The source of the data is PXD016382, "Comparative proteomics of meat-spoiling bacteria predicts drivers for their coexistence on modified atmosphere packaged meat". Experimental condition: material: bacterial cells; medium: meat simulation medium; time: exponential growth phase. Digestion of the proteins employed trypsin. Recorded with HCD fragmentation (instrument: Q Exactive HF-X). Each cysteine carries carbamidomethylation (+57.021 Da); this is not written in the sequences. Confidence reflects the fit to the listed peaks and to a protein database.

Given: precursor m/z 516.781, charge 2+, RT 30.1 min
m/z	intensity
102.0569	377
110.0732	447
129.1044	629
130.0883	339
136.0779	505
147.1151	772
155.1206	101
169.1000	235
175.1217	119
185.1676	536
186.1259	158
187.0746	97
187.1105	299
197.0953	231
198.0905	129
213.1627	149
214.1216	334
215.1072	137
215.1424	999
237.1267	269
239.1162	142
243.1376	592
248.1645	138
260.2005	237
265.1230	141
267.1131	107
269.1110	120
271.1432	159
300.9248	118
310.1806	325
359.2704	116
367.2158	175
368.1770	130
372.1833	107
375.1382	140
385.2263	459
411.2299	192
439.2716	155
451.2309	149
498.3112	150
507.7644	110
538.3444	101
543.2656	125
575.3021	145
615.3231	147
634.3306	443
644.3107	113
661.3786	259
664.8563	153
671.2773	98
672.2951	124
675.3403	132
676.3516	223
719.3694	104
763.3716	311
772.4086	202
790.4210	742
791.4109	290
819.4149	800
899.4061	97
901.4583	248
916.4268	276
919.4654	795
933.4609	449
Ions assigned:
215.1424,a2
919.4654,y7
147.1151,y1
790.4210,y6
129.1044,y1-H2O
243.1376,b2
136.0779,imm Y
385.2263,y3
110.0732,imm H
102.0569,imm E
130.0883,y1-NH3
661.3786,y5
901.4583,y7-H2O
772.4086,y6-H2O
367.2158,y3-H2O
498.3112,y4
451.2309,y7-H2O^2+
239.1162,HT internal
248.1645,y2
543.2656,EYIH internal
372.1833,b3
Assignment: IEEYIHTK, probability 99%
Monoisotopic mass: 1031.5288 Da
Explained intensity: 49%
Source protein: DeoR/GlpR transcriptional regulator (iolR, A0A1D2KT05)
Location: 9-16
Taxon: Brochothrix thermosphacta
Measured neutral mass: 1031.547 Da
Residues the ladder does not order: none
Probably mixed in: VNGQCDVLK [z=2] - b2 214.1216, y2 260.2005, b3 271.1432, y3 359.2704, y5 634.3306, y7 819.4149, y8 933.4609